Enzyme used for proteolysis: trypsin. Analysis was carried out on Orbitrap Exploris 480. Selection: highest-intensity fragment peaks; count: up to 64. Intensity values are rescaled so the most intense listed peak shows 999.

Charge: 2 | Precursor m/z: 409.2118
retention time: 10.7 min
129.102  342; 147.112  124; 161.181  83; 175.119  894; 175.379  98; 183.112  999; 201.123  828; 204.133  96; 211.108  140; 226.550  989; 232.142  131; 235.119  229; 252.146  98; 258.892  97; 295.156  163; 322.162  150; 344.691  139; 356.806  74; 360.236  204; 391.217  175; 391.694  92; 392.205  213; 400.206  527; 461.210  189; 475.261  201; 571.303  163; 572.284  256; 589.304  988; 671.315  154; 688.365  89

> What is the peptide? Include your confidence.
EVNDRGK, 99%

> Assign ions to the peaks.
129.102 = y1-H2O, 147.112 = y1, 201.123 = a2, 204.133 = y2, 211.108 = b2-H2O, 295.156 = y5²⁺, 344.691 = y6²⁺, 360.236 = y3, 400.206 = p-H2O²⁺, 475.261 = y4, 571.303 = y5-H2O, 572.284 = y5-NH3, 589.304 = y5, 671.315 = b6, 688.365 = y6